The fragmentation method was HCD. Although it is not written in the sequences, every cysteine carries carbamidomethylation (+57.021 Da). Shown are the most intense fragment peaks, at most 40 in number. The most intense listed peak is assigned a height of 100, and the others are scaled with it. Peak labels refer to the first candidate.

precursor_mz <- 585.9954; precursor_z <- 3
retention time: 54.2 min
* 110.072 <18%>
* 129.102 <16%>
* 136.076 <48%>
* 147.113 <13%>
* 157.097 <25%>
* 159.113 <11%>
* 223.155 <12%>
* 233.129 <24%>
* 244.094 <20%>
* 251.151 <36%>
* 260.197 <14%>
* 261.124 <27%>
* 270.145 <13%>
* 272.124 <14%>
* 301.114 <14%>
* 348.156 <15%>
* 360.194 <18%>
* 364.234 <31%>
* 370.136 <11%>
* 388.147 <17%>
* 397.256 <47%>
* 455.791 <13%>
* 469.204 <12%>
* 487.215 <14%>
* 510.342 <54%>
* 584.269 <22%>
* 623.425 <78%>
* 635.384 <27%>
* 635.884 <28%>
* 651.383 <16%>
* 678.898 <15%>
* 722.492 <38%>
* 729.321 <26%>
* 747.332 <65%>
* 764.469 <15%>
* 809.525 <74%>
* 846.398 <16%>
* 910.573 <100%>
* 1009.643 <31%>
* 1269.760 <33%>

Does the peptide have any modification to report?
No modification to report.

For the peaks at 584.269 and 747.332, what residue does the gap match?
Taking the difference yields 163.063, in agreement with tyrosine (Y), residue mass 163.063.

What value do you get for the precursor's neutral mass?
1754.964 Da; that is (m/z − 1.00728) times 3.

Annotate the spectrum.
ion	m/z
y1 +K	147.11
y2 +I	260.20
y3 +H	397.26
y4 +L	510.34
y5 +I	623.43
y6 +V	722.49
y7 +S	809.53
y8 +T	910.57
y8^2	455.79
y9 +V	1009.64
y11 +PY	1269.76
y11^2	635.38
y12^2 +S	678.90
b2 +VG	157.10
b3 +D	272.12
b5 +QS	487.22
b6 +P	584.27
b7 +Y	747.33
b8 +V	846.40
b5-H2O	469.20
b7-H2O	729.32
a2	129.10
int LH-CO	223.16
int PY-CO	233.13
int DQ	244.09
int LH	251.15
int PY	261.12
int GDQ	301.11
int SPY	348.16
int PYV	360.19
int ILH	364.23
int GDQS	388.15
H immonium	110.07
Y immonium	136.08
y11^2+i	635.88

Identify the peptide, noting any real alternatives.
VGDQSPYVTSVILHIK [99%]

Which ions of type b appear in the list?
b2, b3, b5, b6, b7 and b8.

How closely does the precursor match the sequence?
The calculated m/z comes out at 585.9928, for an error of +4.4 ppm.

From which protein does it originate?
Vacuolar protein sorting-associated protein 53 homolog (VPS53, Q5VIR6), residues 631 to 646.